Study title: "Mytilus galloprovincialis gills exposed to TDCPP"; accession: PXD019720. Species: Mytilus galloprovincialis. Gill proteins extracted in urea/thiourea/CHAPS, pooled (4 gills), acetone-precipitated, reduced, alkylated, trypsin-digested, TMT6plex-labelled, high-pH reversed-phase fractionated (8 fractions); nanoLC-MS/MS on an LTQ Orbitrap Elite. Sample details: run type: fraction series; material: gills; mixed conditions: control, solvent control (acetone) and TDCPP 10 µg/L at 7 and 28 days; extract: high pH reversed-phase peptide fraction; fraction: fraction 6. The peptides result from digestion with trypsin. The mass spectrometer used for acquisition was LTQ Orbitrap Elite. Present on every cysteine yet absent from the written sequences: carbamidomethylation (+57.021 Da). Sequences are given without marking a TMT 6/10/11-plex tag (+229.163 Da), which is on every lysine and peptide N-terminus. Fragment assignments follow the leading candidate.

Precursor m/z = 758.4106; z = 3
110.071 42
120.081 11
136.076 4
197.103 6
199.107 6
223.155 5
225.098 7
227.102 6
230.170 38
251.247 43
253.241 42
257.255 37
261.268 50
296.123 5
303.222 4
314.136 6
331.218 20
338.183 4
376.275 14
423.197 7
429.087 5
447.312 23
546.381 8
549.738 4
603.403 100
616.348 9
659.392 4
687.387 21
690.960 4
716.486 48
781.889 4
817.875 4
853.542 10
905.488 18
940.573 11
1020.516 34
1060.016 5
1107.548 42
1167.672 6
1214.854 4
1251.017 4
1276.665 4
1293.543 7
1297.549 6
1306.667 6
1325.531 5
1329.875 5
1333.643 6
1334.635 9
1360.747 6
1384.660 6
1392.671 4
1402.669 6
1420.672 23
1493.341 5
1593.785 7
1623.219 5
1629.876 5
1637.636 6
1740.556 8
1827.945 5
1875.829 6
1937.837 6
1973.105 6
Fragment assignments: [(376.275, "y(1)"), (447.312, "y(2)"), (546.381, "y(3)"), (603.403, "y(4)"), (716.486, "y(5)"), (853.542, "y(6)"), (940.573, "y(7)"), (331.218, "b(1)"), (616.348, "b(4)"), (687.387, "b(5)"), (905.488, "b(7)"), (1020.516, "b(8)"), (1107.548, "b(9)"), (1333.643, "b(11)"), (1420.672, "b(12)"), (1827.945, "y(16)-H2O"), (1402.669, "b(12)-H2O"), (303.222, "a(1)"), (659.392, "a(5)"), (1392.671, "a(12)"), (197.103, "internal-SH-CO"), (199.107, "internal-PT"), (225.098, "internal-SH"), (227.102, "internal-PE"), (296.123, "internal-SPE-H2O"), (314.136, "internal-SPE"), (338.183, "internal-SHI"), (110.071, "imm H"), (120.081, "imm F"), (230.170, "intact tag"), (1334.635, "b(11) 13C")]
First choice: TPTSAAFDSPESHIGVAK - confident, 99%
Mods: only the fixed ones; Mass error: -0.2 ppm; Bonds covered: 13 of 17; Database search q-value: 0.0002; Protein's organism: Mytilus galloprovincialis; Order not fixed by the main ion series: P2-S4, A6-F7, P10-E11